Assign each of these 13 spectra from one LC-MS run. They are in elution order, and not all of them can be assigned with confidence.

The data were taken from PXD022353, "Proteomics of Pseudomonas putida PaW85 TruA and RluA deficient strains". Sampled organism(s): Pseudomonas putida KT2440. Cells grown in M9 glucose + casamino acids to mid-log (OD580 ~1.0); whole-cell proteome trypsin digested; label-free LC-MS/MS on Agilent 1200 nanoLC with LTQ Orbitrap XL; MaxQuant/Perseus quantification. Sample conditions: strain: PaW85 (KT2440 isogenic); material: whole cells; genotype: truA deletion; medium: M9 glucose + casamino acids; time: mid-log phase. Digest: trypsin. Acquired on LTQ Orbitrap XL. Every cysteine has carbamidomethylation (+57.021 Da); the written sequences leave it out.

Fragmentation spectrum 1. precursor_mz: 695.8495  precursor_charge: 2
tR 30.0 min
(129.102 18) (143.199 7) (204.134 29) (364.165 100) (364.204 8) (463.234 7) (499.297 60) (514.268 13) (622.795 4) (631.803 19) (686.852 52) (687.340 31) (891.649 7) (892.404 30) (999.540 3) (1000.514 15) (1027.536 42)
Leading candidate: VKRDPACTVCGK (probable, 90%)
Interpreted peaks:
204.134	y(2)
364.165	y(3)
463.234	y(4)
892.404	y(8)
499.297	b(4)
1027.536	b(9)
514.268	b(9)²⁺
622.795	b(11)²⁺
129.102	y(1)-H2O
999.540	a(9)
686.852	parent-H2O²⁺
687.340	parent-NH3²⁺

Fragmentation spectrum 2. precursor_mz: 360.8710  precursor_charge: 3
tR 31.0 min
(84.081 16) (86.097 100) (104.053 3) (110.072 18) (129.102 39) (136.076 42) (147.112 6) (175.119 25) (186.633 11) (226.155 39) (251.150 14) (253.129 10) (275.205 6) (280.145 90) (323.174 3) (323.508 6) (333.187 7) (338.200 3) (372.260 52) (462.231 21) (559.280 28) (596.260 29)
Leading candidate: LHQCGLPKK (confident, 99%)
Interpreted peaks:
147.112	y(1)
275.205	y(2)
372.260	y(3)
186.633	y(3)²⁺
323.174	y(8)³⁺
251.150	b(2)
596.260	b(5)
129.102	y(1)-H2O
226.155	int. PK
84.081	imm(K-NH3)
86.097	imm(L/I)
110.072	imm(H)

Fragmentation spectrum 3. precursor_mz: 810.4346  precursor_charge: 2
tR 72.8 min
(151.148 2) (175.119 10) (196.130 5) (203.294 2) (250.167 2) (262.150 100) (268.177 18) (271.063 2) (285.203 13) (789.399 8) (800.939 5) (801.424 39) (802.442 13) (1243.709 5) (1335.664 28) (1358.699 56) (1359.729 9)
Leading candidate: KRPFYHLTVTDSR (probable, 90%)
Interpreted peaks:
175.119	y(1)
262.150	y(2)
1335.664	y(11)
285.203	b(2)
268.177	b(2)-NH3
801.424	parent-H2O²⁺

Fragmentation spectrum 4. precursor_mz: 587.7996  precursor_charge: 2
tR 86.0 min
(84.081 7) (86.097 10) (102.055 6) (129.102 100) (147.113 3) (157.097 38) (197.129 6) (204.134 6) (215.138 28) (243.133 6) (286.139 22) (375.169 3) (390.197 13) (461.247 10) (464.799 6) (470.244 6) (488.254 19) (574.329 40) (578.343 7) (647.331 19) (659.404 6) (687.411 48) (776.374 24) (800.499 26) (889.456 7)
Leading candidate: GVEIESAVADGK (confident, 99%)
Interpreted peaks:
147.113	y(1)
204.134	y(2)
390.197	y(4)
647.331	y(7)
776.374	y(8)
889.456	y(9)
157.097	b(2)
286.139	b(3)
129.102	a(2)
215.138	int. EI-CO
243.133	int. EI
84.081	imm(K-NH3)
86.097	imm(L/I)
102.055	imm(E)

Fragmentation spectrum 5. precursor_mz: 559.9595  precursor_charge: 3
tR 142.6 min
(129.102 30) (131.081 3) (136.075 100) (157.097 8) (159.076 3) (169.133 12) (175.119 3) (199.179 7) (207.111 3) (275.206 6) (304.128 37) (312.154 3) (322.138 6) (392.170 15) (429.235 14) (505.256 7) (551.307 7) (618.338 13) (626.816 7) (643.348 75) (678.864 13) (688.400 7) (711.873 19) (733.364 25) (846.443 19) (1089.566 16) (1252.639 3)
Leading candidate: GTYAPVDKLDLICGR (confident, 99%)
Interpreted peaks:
175.119	y(1)
392.170	y(3)
505.256	y(4)
618.338	y(5)
733.364	y(6)
846.443	y(7)
1089.566	y(9)
643.348	y(11)²⁺
678.864	y(12)²⁺
159.076	b(2)
322.138	b(3)
304.128	b(3)-H2O
131.081	a(2)
312.154	int. PVD
136.075	imm(Y)

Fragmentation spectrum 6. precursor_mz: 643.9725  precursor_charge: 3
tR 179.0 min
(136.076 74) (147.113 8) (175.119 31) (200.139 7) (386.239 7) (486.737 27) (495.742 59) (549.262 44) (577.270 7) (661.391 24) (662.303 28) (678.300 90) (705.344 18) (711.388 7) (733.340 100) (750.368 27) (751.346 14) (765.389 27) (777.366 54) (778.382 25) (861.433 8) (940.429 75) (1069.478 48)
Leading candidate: RDWGFAKEYVEGMWR (confident, 99%)
Interpreted peaks:
175.119	y(1)
549.262	y(4)
678.300	y(5)
777.366	y(6)
940.429	y(7)
1069.478	y(8)
662.303	b(5)
733.340	b(6)
861.433	b(7)
495.742	b(8)²⁺
577.270	b(9)²⁺
486.737	b(8)-H2O²⁺
705.344	a(6)
200.139	int. AK
136.076	imm(Y)

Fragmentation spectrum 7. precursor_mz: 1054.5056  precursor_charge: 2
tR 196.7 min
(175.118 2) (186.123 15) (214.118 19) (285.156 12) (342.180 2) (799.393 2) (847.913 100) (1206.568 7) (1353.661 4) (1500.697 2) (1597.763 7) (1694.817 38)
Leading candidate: NVAEPPFFSQDEGAMLTVR (probable, 90%)
Interpreted peaks:
175.118	y(1)
1206.568	y(11)
1353.661	y(12)
1500.697	y(13)
1597.763	y(14)
799.393	y(14)²⁺
1694.817	y(15)
847.913	y(15)²⁺
214.118	b(2)
285.156	b(3)
186.123	a(2)
342.180	int. PPF

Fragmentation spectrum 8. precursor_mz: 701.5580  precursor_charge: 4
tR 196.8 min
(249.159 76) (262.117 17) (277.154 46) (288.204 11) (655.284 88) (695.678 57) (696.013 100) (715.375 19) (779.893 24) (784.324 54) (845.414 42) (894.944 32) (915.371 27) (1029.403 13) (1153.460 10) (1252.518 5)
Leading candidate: YLIGDDEHGWGEGVVFNMEGGCYAK (possible, 60%); else none of these (possible, 40%)
Interpreted peaks:
655.284	y(6)
784.324	y(7)
915.371	y(8)
1029.403	y(9)
277.154	b(2)
249.159	a(2)
262.117	int. FN

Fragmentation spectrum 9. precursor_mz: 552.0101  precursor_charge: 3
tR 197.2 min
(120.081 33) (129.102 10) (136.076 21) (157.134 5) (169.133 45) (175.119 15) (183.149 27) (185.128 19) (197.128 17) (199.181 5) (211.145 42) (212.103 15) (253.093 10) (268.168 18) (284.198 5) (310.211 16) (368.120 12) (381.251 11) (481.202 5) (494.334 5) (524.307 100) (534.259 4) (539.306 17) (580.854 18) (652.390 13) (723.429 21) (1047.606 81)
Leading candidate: LPVAIIPNLAIHLNR (probable, 95%)
Interpreted peaks:
175.119	y(1)
539.306	y(4)
652.390	y(5)
723.429	y(6)
1047.606	y(9)
524.307	y(9)²⁺
580.854	y(10)²⁺
211.145	b(2)
310.211	b(3)
381.251	b(4)
494.334	b(5)
183.149	a(2)
157.134	int. AI-CO
169.133	int. PV-CO
185.128	int. AI
197.128	int. PV
212.103	int. PN
268.168	int. PVA
284.198	int. VAI

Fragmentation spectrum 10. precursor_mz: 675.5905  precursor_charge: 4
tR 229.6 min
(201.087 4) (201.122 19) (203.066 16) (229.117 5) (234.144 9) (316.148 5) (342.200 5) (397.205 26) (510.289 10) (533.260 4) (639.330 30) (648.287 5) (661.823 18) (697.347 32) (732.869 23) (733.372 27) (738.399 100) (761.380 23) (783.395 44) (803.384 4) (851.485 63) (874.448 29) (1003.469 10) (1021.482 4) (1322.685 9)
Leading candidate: EATDKLYAELTAAGYEVLLDDRDK (probable, 90%)
Interpreted peaks:
533.260	y(4)
648.287	y(5)
761.380	y(6)
874.448	y(7)
1322.685	y(11)
661.823	y(11)²⁺
697.347	y(12)²⁺
732.869	y(13)²⁺
783.395	y(14)²⁺
201.087	b(2)
1021.482	b(9)
803.384	b(7)-H2O
1003.469	b(9)-H2O
342.200	int. EVL
733.372	y(13)²⁺ 13C

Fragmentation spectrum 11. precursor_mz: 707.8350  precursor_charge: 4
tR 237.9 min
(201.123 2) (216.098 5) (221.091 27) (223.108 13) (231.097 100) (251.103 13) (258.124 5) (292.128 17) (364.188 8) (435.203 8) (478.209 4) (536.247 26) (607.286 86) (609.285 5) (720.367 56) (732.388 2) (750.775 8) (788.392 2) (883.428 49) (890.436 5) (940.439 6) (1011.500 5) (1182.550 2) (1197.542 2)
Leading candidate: GYAWLDTGTHDSLLEASQYIATMER (probable, 90%)
Interpreted peaks:
435.203	y(3)
536.247	y(4)
607.286	y(5)
720.367	y(6)
883.428	y(7)
1011.500	y(8)
221.091	b(2)
292.128	b(3)
478.209	b(4)
1197.542	b(22)²⁺
201.123	int. SL
216.098	int. SQ
258.124	int. AW

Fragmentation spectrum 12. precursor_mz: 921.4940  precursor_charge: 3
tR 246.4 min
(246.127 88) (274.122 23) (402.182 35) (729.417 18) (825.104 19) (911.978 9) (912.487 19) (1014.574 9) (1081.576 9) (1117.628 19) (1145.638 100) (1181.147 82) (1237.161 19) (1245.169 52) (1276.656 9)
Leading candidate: CLQAGANDYLAKPIDLDRLFSLIR (possible, 60%); else none of these (possible, 40%)
Interpreted peaks:
729.417	y(12)²⁺
1145.638	y(20)²⁺
1181.147	y(21)²⁺
1245.169	y(22)²⁺
274.122	b(2)
402.182	b(3)
246.127	a(2)

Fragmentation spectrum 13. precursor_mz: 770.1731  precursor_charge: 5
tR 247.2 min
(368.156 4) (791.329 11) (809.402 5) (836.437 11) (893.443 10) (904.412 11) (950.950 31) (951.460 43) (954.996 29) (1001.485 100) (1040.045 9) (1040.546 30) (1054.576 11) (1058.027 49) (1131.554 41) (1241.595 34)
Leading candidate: DFKNDGNLFGGSIGYFLTDDVELRLGYDEVHNAR (possible, 60%); else none of these (possible, 40%)
Interpreted peaks:
893.443	y(15)²⁺
950.950	y(16)²⁺
1001.485	y(17)²⁺
1058.027	y(18)²⁺
1131.554	y(19)²⁺
1241.595	y(21)²⁺
791.329	b(7)
904.412	b(8)
368.156	int. GYF